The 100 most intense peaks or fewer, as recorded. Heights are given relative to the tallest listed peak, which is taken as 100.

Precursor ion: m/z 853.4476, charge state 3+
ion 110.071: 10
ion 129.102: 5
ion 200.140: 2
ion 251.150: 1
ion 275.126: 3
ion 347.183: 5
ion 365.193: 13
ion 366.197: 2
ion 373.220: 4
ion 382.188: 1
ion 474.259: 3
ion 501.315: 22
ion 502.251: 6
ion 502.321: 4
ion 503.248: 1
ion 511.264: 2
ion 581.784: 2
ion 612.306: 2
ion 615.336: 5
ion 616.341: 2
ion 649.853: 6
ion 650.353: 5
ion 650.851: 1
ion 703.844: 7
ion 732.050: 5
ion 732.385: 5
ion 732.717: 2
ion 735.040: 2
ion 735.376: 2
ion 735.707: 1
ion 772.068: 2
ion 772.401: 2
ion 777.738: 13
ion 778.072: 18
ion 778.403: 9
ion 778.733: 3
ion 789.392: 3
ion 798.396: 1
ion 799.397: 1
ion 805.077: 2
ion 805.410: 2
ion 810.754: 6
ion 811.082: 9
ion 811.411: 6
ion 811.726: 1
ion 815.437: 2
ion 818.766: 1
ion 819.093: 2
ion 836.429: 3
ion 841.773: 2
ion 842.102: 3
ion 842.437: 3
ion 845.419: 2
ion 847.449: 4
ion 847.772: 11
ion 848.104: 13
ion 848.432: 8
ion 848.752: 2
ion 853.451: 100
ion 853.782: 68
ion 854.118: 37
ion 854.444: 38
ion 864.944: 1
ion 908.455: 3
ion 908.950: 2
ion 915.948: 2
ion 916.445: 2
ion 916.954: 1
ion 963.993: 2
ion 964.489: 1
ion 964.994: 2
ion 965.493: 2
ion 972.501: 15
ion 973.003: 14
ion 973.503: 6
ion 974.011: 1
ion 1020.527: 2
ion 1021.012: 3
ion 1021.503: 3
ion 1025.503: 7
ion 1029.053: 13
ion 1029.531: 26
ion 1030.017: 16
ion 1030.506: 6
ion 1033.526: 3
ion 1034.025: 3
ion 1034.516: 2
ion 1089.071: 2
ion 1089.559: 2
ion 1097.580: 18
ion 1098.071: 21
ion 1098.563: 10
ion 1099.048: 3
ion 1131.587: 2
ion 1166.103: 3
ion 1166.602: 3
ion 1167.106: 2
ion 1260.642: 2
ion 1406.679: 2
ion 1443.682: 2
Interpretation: NLHHISQTLTDLFHREDPTRK
Posterior probability: 90%
Close rivals: none found
PTMs: none
Calculated mass: 2557.3150 Da
Intensity explained: 71%
Taxon: Akkermansia muciniphila
Measured neutral mass: 2557.321 Da
Residues the ladder does not order: S6-Q7, T8-D11, L12-D17, P18-K21
Annotated peaks: 110.071 -> imm(H), 129.102 -> y1-H2O, 200.140 -> a2, 251.150 -> internal-LH, 275.126 -> internal-HH, 347.183 -> b3-H2O, 365.193 -> b3, 366.197 -> b3 M+1, 474.259 -> a4, 501.315 -> y4, 502.251 -> b4, 502.321 -> y4 M+1, 511.264 -> y8-NH3²⁺, 615.336 -> b5, 616.341 -> b5 M+1, 649.853 -> y10²⁺, 650.353 -> y10²⁺ M+1, 650.851 -> y10²⁺ M+2, 732.050 -> y18³⁺, 732.385 -> y18³⁺ M+1, 732.717 -> y18³⁺ M+2, 777.738 -> y19³⁺, 778.072 -> y19³⁺ M+1, 778.403 -> y19³⁺ M+2, 778.733 -> y19³⁺ M+3, 815.437 -> y20³⁺, 847.449 -> prec-H2O³⁺, 847.772 -> prec-NH3³⁺, 848.104 -> prec-NH3³⁺ M+1, 848.432 -> prec-NH3³⁺ M+2, 853.451 -> prec³⁺, 853.782 -> prec³⁺ M+1, 854.118 -> prec³⁺ M+2, 864.944 -> y14²⁺, 963.993 -> y16-NH3²⁺, 964.489 -> y16-NH3²⁺ M+1, 964.994 -> y16-NH3²⁺ M+2, 965.493 -> y16-NH3²⁺ M+3, 972.501 -> y16²⁺, 973.003 -> y16²⁺ M+1, 973.503 -> y16²⁺ M+2, 974.011 -> y16²⁺ M+3, 1020.527 -> y8-H2O, 1021.012 -> b17-NH3²⁺, 1029.053 -> y17²⁺, 1029.531 -> b17²⁺, 1089.071 -> y18-NH3²⁺, 1097.580 -> y18²⁺, 1166.103 -> y19²⁺, 1166.602 -> y19²⁺ M+1, 1167.106 -> y19²⁺ M+2, 1260.642 -> b11

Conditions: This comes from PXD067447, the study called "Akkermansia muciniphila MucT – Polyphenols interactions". Source organism: Akkermansia muciniphila ATCC BAA-835. Sample details: strain: MucT (ATCC BAA-835); material: cells; medium: basal medium; treatment: vehicle control; time: 12 h. Enzymatic digestion was performed using trypsin. Instrument: Orbitrap Exploris 480 (fragmentation by HCD).